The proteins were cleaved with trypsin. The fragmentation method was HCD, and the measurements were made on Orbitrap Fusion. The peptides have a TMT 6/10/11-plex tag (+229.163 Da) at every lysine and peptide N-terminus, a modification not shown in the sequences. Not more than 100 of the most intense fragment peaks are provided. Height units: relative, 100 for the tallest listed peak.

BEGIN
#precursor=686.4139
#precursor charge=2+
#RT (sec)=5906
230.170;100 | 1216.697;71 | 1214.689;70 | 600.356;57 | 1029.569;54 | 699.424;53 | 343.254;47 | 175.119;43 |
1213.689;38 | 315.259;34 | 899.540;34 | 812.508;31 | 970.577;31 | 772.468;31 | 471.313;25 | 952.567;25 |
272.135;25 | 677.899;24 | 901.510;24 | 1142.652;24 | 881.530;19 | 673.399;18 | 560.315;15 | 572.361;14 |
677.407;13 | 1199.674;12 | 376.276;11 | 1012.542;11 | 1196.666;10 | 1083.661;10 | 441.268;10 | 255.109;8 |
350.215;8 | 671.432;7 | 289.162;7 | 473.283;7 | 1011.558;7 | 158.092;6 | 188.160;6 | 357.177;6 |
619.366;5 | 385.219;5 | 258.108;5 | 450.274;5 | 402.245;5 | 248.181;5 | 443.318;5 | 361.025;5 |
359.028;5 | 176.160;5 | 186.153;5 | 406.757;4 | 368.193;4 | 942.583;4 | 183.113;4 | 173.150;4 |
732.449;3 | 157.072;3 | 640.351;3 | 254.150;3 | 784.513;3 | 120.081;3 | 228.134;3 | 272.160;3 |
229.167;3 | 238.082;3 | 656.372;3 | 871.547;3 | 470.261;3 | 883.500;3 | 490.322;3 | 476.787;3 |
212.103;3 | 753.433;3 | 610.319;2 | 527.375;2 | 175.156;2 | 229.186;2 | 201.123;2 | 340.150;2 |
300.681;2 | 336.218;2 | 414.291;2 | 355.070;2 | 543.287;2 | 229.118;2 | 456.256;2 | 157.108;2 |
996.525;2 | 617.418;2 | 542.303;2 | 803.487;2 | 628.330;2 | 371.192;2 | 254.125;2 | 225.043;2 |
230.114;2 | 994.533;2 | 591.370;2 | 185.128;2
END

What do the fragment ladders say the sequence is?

Since the precursor at m/z 686.4139 has charge 2+, its neutral mass is 1370.813 Da.

y-ion ladder, read starting at the C-terminus, from H2O plus a proton (19.018):
y1 175.119: +156.101 = R
y2 289.162: +114.043 = N
y3 402.245: +113.083 = L/I
y4 473.283: +71.038 = A
y5 560.315: +87.032 = S
y6 673.399: +113.084 = L/I
y7 772.468: +99.069 = V
y8 901.510: +129.042 = E
y9 1029.569: +128.059 = Q
From the last y ion up to MH+: 342.25 = L/I with the terminal +229.16

Reading the b ions from the N-terminus, with a proton (1.007) as the start:
b1 343.254: +342.247 = L/I with the terminal +229.16
b2 471.313: +128.059 = Q
b3 600.356: +129.043 = E
b4 699.424: +99.068 = V
b5 812.508: +113.084 = L/I
b6 899.540: +87.032 = S
b7 970.577: +71.037 = A
b8 1083.661: +113.084 = L/I
MH+ less water exceeds the last b ion by 270.15, corresponding to a gap, perhaps N + R

We match the spectrum to LQEVLSAINR, calculated mass 1370.808 Da. Telling L from I takes more than these masses.

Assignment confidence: 0.99
Matched peaks:
230.170: intact tag
600.356: b(3)
1029.569: y(9)
699.424: b(4)
343.254: b(1)
175.119: y(1)
315.259: a(1)
899.540: b(6)
812.508: b(5)
970.577: b(7)
772.468: y(7)
471.313: b(2)
952.567: b(7)-H2O
272.135: y(2)-NH3
677.899: precursor-NH3 2+
901.510: y(8)
881.530: b(6)-H2O
673.399: y(6)
560.315: y(5)
572.361: a(3)
677.407: precursor-H2O 2+
1012.542: y(9)-NH3
1083.661: b(8)
671.432: a(4)
289.162: y(2)
473.283: y(4)
1011.558: y(9)-H2O
158.092: y(1)-NH3
357.177: int(QEV)
385.219: y(3)-NH3
258.108: int(QE)
402.245: y(3)
443.318: a(2)
942.583: a(7)
183.113: int(LS-H2O)
254.150: int(LSA-H2O)
784.513: a(5)
228.134: int(IN)
272.160: int(LSA)
656.372: y(6)-NH3
871.547: a(6)
470.261: int(QEVL)
883.500: y(8)-H2O
201.123: int(LS)
543.287: y(5)-NH3
229.118: int(EV)
456.256: y(4)-NH3
157.108: y(1)-H2O
542.303: y(5)-H2O
230.114: int(QE-CO)
185.128: int(AI)